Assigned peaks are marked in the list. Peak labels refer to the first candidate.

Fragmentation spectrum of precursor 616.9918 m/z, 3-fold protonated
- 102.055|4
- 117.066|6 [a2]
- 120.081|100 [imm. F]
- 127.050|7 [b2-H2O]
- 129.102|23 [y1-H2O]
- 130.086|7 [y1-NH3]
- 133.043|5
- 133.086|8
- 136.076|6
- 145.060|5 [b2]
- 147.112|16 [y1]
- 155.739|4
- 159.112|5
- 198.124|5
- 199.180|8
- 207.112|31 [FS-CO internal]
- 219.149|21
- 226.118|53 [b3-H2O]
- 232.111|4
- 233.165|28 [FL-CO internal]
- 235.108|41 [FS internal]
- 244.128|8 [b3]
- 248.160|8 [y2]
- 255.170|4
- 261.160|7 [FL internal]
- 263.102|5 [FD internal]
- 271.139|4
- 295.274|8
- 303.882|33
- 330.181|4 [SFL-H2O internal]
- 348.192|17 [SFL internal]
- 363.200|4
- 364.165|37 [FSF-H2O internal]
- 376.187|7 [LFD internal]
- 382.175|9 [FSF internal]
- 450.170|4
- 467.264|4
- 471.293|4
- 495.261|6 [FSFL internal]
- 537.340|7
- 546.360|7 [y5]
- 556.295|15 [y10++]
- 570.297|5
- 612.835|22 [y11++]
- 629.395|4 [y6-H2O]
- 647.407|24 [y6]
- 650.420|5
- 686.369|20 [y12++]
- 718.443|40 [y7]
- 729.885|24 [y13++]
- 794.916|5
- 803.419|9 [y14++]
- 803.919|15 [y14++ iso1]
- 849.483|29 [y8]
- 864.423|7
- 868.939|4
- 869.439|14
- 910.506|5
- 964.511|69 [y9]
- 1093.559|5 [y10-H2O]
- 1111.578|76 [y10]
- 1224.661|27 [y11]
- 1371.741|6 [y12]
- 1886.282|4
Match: GSVFSFLFDMATGKLTK - secure
PTMs: none
Chemical formula: C86H133N19O24S
Matched intensity: 81%
Bonds covered: 13 of 16
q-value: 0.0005
Protein match: WD repeat-containing protein 13 (WDR13, Q9H1Z4)
Residues: 326-342

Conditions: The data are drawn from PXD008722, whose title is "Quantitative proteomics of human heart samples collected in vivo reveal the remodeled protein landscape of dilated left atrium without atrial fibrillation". The sample was taken from Homo sapiens. Sample details: material: right atrium biopsy; clinical group: mitral valve regurgitation; fraction: 8. The peptides come from proteins digested with trypsin. Instrument used: Q Exactive. Fragmentation used: HCD.